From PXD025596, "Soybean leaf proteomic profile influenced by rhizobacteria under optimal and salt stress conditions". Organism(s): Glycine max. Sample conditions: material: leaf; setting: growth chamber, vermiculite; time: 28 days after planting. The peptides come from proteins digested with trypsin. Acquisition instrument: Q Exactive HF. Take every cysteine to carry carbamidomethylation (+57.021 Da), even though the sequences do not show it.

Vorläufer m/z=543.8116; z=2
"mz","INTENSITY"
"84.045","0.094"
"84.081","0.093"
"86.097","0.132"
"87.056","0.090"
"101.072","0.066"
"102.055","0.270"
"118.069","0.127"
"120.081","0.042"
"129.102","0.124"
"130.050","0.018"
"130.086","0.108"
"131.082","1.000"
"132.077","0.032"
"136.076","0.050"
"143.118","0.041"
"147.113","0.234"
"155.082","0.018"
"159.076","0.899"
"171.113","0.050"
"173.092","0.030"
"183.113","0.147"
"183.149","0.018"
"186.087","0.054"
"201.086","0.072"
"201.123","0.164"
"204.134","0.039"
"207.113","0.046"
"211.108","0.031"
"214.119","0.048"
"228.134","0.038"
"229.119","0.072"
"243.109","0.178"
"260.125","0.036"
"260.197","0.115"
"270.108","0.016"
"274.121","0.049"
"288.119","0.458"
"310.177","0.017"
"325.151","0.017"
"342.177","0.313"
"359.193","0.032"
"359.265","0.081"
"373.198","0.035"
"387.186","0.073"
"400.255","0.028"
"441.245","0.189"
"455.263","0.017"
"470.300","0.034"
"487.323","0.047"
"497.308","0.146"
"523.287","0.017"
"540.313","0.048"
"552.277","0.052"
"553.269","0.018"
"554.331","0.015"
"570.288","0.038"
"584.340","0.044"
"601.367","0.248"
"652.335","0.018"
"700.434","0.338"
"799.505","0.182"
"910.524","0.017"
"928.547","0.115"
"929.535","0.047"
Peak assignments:
84.045: imm E-H2O
84.081: imm K-NH3
86.097: imm L/I
87.056: imm N
101.072: imm Q
102.055: imm E
129.102: y(1)-H2O+
130.086: y(1)-NH3+
131.082: a(2)+
147.113: y(1)+
159.076: b(2)+
173.092: int(AE-CO)
201.086: int(AE)
201.123: int(EV-CO)
211.108: int(EV-H2O)
214.119: int(VN)
228.134: int(QV)
229.119: int(EV)
243.109: int(NQ)
260.125: a(3)+
260.197: y(2)+
270.108: b(3)-H2O+
288.119: b(3)+
342.177: int(VNQ)
359.193: a(4)+
359.265: y(3)+
387.186: b(4)+
400.255: y(7)++
441.245: int(VVNQ)
455.263: int(NQVI)
470.300: y(4)-NH3+
487.323: y(4)+
584.340: y(5)-NH3+
601.367: y(5)+
700.434: y(6)+
799.505: y(7)+
928.547: y(8)+
First choice: SAEVVNQVIK - confident, 99%
Modified residues: none
Elemental formula: C47H83N13O16
Intensity explained: 83%
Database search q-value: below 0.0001
Measured neutral mass: 1085.609 Da
Order not fixed by the main ion series: S1-A2